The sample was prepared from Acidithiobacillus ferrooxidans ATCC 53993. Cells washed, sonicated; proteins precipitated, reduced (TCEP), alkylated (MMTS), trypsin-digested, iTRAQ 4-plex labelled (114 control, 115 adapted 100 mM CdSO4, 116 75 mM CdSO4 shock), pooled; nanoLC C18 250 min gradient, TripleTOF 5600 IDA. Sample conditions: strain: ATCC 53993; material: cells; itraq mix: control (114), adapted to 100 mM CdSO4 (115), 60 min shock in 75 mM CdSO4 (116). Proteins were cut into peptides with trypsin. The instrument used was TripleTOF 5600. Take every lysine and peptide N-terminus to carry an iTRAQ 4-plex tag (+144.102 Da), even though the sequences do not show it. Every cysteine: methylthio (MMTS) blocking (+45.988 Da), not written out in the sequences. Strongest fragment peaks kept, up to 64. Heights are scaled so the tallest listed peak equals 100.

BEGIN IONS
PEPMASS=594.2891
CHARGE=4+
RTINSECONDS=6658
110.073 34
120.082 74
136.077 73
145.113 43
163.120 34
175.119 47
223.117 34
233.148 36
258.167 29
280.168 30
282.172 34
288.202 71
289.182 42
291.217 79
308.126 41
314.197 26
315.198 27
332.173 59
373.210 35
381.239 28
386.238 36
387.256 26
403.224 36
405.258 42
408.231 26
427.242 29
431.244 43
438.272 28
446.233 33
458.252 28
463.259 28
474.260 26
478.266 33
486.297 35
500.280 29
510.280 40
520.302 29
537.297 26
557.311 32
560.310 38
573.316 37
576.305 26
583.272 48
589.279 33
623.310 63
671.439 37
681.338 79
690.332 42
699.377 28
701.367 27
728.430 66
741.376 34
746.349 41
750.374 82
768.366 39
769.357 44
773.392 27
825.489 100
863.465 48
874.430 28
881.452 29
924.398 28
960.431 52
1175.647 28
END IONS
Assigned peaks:
m/z 175.119: y_1+
m/z 288.202: y_2+
m/z 403.224: y_3+
m/z 623.310: y_5+
m/z 960.431: y_8+
m/z 282.172: b_1+
m/z 381.239: b_2+
m/z 510.280: b_3+
m/z 681.338: b_5+
m/z 768.366: b_6+
m/z 881.452: b_7+
m/z 769.357: y_6-NH3+
m/z 332.173: b_5-H2O++
m/z 750.374: b_6-H2O+
m/z 863.465: b_7-H2O+
m/z 699.377: b_12-NH3++
m/z 110.073: immonium H
m/z 136.077: immonium Y
Peptide call: HVEGNSIISYGLSSYGYDIR
Reliability: confident, 99%
Lower-ranked matches: nothing close
PTMs: only the fixed ones
Bonds covered: 11 of 19
Stretches of unproven order: G4-N5, I8-L12, S13-Y15, G16-Y17